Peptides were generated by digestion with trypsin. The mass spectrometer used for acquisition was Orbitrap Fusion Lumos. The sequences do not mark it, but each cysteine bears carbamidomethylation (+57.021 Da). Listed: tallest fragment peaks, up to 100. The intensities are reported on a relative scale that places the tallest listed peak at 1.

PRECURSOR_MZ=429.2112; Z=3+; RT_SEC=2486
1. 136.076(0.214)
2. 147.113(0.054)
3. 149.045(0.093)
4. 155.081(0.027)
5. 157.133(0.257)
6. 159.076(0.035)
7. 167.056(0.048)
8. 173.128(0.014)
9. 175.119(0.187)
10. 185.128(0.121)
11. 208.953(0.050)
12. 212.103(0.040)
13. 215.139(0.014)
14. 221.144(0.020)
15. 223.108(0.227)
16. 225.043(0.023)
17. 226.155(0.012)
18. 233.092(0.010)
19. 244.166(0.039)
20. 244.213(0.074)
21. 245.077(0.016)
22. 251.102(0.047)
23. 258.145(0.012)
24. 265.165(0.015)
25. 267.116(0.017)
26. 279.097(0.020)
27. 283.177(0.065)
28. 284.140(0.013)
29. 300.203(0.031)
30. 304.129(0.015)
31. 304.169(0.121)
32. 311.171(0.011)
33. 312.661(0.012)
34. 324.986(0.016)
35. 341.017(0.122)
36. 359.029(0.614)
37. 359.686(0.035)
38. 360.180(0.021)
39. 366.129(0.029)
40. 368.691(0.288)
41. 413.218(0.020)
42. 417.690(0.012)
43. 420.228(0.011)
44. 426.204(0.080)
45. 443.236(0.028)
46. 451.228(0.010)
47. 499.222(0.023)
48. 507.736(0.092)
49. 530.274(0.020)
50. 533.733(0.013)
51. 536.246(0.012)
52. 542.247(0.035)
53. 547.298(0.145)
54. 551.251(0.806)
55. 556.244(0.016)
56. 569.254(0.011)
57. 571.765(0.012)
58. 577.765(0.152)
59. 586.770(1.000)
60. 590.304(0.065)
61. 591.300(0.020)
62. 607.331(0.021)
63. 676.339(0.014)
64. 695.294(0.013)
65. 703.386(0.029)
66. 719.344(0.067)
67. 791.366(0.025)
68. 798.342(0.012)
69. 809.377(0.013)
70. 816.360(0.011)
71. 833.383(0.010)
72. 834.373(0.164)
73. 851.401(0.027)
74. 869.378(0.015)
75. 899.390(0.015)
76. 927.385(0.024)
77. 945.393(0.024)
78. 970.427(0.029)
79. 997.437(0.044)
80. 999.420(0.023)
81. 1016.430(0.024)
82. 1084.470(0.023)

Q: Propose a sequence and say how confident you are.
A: IASYDEFRER (prob. 0.99)

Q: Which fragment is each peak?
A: y1 +R = 175.119, y4 +FRE = 607.331, y4++ = 304.169, y5++ +E = 368.691, y6 +D = 851.401, y6++ = 426.204, y7++ +Y = 507.736, y8++ +S = 551.251, y9++ +A = 586.770, b2 +IA = 185.128, y3-NH3 = 443.236, y4-NH3 = 590.304, y5-NH3 = 719.344, y5-H2O++ = 359.686, y5-NH3++ = 360.180, y6-H2O = 833.383, y6-NH3 = 834.373, y6-NH3++ = 417.690, y7-NH3 = 997.437, y7-NH3++ = 499.222, y8-NH3 = 1084.470, y8-H2O++ = 542.247, y9-H2O++ = 577.765, a2 = 157.133, a3 = 244.166, internal AS = 159.076, internal SY-CO = 223.108, internal SY-H2O = 233.092, internal DE = 245.077, internal SY = 251.102, internal YD = 279.097, internal SYD = 366.129, imm. Y = 136.076